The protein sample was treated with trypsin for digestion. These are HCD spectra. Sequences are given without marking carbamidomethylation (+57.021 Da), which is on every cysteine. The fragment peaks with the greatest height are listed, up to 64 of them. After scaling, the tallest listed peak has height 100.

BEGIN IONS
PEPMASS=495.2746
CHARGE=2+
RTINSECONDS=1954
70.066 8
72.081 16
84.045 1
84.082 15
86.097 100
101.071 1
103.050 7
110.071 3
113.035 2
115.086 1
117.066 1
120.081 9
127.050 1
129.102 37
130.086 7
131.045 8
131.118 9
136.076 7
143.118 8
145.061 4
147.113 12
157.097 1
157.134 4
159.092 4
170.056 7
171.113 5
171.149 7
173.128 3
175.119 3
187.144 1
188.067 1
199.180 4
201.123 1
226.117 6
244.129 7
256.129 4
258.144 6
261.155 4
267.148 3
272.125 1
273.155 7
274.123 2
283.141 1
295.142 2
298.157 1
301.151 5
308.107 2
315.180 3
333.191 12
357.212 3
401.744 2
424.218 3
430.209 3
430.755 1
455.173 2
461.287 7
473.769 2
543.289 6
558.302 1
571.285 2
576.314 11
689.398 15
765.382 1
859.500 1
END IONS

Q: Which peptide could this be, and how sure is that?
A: (carb)-SGLLDKWK
Probability: 99%

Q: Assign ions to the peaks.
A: Imm-L/I (86.097) | y(1)-H2O (129.102) | y(5) (689.398) | Imm-K-NH3 (84.082) | y(2) (333.191) | y(1) (147.113) | y(4) (576.314) | int. GL-CO (143.118) | b(1) (131.045) | a(1) (103.050) | y(3) (461.287) | b(2)-H2O (170.056) | y(1)-NH3 (130.086) | a(3) (273.155) | int. DK (244.129) | int. LDKW (543.289) | b(3) (301.151) | int. GL (171.113) | Imm-W (159.092) | int. DKW (430.209) | int. LDK (357.212) | y(2)-H2O (315.180) | y(6)²⁺ (401.744) | y(7) (859.500) | b(2) (188.067) | b(3)-H2O (283.141) | y(4)-H2O (558.302)

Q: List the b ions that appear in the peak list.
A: b1, b2 and b3.